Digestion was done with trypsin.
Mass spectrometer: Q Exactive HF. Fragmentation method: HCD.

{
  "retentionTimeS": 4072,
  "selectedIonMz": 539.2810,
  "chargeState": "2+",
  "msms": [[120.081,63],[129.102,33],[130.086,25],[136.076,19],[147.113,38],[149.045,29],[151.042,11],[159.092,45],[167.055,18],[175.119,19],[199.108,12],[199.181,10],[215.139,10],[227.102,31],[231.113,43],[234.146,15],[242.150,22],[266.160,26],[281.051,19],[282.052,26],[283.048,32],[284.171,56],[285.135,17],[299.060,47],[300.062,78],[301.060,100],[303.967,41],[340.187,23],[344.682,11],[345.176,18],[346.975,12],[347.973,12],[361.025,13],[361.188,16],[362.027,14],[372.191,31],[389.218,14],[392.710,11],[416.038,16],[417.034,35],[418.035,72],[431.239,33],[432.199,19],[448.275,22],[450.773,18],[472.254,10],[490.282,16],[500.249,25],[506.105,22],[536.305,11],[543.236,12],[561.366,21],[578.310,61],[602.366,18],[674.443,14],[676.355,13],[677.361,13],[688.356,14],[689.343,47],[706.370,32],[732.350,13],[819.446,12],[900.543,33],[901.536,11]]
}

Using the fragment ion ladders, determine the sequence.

Neutral precursor mass: 1076.547 Da, from m/z 539.2810 at charge 2+.

We read the y series from the C-terminus, starting from water plus a proton (19.018):
y1 147.113: +128.095 = K
y2 284.171: +137.058 = H
y3 431.239: +147.068 = F
y4 578.310: +147.071 = F
y5 706.370: +128.060 = Q
y6 819.446: +113.076 = L/I
Interval from the last y ion to the full peptide (MH+): 258.11 = unidentified residues

The b-ion series, read from the N-terminus, with a start of 1.007 (one proton):
b ion 372.191: +371.184 = unidentified residues
b ion 500.249: +128.058 = Q

So far the sequence reads <gap 258.11>LQFFHK, with masses in place of the unread parts. Any L could be I.

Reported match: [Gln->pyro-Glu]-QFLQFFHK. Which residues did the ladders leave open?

[Gln->pyro-Glu]-QF accounts for the 258.11 gap (calc. 258.100).
Peptide mass: 1076.544 Da (calculated).

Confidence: confident
What each peak is: Imm-F 120.081, y4 578.310, y2 284.171, y5-NH3 689.343, a2 231.113, y1 147.113, y3 431.239, y1-H2O 129.102, y5 706.370, b3 372.191, y2-H2O 266.160, y1-NH3 130.086, b4 500.249, internal FFH 432.199, y5-NH3++ 345.176, internal FLQ 389.218, y6 819.446, a4 472.254